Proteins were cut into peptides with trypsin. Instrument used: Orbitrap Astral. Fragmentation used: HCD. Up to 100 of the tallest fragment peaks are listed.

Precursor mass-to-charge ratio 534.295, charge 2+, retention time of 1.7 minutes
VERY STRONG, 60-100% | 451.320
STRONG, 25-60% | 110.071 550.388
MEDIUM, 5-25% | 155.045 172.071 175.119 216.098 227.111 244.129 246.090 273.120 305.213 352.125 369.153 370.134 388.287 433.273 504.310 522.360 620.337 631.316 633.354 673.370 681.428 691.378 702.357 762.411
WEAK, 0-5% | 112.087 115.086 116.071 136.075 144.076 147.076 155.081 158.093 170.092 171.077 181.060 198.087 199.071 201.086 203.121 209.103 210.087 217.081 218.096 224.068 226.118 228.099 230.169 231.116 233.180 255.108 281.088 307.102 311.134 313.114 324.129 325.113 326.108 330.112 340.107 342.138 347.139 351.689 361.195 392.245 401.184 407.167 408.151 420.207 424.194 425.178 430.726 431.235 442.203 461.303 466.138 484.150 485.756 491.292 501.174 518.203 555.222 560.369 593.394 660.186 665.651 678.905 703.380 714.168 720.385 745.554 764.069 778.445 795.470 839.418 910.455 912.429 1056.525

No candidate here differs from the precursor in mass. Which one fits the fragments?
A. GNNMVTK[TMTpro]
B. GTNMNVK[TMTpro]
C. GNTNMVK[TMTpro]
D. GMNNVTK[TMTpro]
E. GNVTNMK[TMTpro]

C, i.e. GNTNMVK[TMTpro]. The b and y ion matches total 2 for A, 5 for B, 7 for C, 1 for D and 2 for E.

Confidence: strong, 95%
Annotation: a(2) = 144.076; b(2)-NH3 = 155.045; b(2) = 172.071; b(3)-H2O = 255.108; b(3) = 273.120; intact tag = 305.213; int TNM = 347.139; b(4)-H2O = 369.153; b(4)-NH3 = 370.134; y(1) = 451.320; b(5)-NH3 = 501.174; b(5) = 518.203; y(2) = 550.388; y(3) = 681.428; y(4)-NH3 = 778.445; y(4) = 795.470